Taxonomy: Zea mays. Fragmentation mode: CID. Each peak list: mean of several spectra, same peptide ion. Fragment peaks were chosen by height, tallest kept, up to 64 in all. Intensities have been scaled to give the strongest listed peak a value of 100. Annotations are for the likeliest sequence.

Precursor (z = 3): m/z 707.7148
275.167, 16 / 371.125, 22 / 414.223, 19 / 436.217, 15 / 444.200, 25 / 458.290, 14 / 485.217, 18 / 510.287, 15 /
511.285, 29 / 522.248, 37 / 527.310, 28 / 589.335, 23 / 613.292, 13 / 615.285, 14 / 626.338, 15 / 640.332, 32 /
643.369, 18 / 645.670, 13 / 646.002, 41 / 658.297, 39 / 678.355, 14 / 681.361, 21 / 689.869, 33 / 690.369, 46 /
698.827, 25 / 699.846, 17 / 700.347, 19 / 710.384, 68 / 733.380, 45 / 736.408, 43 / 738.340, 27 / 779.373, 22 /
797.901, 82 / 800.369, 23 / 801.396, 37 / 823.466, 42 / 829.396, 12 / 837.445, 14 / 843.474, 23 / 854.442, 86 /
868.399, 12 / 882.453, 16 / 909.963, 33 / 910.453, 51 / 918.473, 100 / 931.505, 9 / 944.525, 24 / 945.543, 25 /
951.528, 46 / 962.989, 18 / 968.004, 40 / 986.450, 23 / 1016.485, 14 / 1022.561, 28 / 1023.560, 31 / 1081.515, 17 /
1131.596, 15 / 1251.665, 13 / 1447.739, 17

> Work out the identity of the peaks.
[(275.167, "y2"), (436.217, "internal AQHV"), (444.200, "internal SQDL"), (510.287, "b5-NH3"), (511.285, "y4"), (527.310, "b5"), (645.670, "y17³⁺"), (689.869, "y12²⁺"), (690.369, "y12²⁺ isotope"), (710.384, "y6"), (733.380, "y13²⁺"), (797.901, "y14²⁺"), (823.466, "y7"), (854.442, "y15²⁺"), (909.963, "y16-NH3²⁺"), (910.453, "y16-NH3²⁺ isotope"), (918.473, "y16²⁺"), (951.528, "y8"), (968.004, "y17²⁺"), (1022.561, "y9"), (1023.560, "y9 isotope"), (1447.739, "y13-H2O")]

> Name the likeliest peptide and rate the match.
SVVQLESQDLAQIAQHVQK
P(correct): 0.99